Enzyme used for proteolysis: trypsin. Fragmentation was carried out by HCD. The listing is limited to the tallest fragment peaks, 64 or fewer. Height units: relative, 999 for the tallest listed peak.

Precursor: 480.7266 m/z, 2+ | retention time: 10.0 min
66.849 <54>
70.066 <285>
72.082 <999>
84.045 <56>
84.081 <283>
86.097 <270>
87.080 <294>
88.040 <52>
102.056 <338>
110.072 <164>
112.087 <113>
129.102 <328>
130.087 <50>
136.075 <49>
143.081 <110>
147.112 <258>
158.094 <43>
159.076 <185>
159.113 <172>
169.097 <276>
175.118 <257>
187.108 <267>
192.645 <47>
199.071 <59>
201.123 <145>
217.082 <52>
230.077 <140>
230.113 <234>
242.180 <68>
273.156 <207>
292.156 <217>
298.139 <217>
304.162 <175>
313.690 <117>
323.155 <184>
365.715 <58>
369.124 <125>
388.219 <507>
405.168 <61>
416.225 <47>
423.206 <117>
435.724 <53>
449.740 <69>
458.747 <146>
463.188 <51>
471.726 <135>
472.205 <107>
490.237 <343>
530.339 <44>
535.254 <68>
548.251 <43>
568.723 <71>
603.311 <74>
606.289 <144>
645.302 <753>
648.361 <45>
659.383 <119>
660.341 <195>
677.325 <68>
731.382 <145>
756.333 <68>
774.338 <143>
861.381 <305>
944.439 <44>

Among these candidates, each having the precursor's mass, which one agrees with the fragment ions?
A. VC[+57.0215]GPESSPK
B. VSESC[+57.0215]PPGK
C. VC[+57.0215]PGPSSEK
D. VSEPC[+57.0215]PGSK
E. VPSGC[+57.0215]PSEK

Which one? D, VSEPC[+57.0215]PGSK. The matched b and y ions number 2 for A, 6 for B, 2 for C, 8 for D and 2 for E.

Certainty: confident
Fragment annotation: 70.07 immonium P, 72.08 immonium V, 84.05 immonium E-18, 84.08 immonium K-17, 102.06 immonium E, 129.10 y1-18, 130.09 y1-17, 147.11 y1, 159.11 a2, 169.10 b2-18, 187.11 b2, 199.07 int(SE-18), 217.08 int(SE), 273.16 y3-18, 298.14 b3-18, 323.16 y6(2+), 388.22 y4, 471.73 prec-18(2+), 548.25 y5, 645.30 y6, 756.33 y7-18, 774.34 y7, 861.38 y8